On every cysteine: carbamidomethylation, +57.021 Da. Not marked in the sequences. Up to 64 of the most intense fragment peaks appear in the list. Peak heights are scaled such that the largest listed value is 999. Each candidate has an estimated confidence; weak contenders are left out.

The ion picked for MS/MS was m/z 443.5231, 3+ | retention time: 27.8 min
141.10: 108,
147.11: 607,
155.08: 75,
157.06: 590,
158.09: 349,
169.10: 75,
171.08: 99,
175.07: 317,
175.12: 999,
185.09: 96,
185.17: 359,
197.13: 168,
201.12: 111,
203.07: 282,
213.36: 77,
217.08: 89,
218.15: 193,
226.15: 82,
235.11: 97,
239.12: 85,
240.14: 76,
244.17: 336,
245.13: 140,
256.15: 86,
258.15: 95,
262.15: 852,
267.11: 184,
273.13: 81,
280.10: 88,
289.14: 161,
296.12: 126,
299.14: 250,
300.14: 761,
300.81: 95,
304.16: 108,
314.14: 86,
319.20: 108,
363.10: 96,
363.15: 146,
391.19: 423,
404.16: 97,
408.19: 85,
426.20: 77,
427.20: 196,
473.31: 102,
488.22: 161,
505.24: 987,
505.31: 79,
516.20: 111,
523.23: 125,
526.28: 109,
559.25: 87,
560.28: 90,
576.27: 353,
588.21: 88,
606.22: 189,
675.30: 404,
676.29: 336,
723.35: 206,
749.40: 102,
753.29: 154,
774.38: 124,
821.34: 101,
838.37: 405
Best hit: SDCKDFANESR (confidence 99%)
Modified residues: only the fixed ones
Monoisotopic mass: 1327.5463 Da
Precursor mass error: +0.9 ppm
Matched intensity: 47%
Source protein: Heat shock protein 75 kDa, mitochondrial (Trap1, Q5XHZ0)
Organism: Rattus norvegicus
Residues the ladder does not order: S1-D2
Matched peaks:
175.12: y1
505.24: y4
262.15: y2
391.19: y3
838.37: y7
576.27: y5
158.09: y1-NH3
175.07: a2
203.07: b2
723.35: y6
606.22: b5
289.14: internal CK
488.22: y4-NH3
753.29: b6
245.13: y2-NH3
821.34: y7-NH3
404.16: internal DCK
363.10: b3
217.08: internal ES
588.21: b5-H2O
559.25: y5-NH3

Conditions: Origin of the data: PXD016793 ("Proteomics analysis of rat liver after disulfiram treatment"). The sample was taken from Rattus norvegicus. The sample: strain: Sprague-Dawley; material: liver; treatment: disulfiram; dose: 100 mg/kg body weight; medium: standard diet; time: 12 weeks. Enzyme: trypsin. Acquisition details: instrument Q Exactive, fragmentation HCD.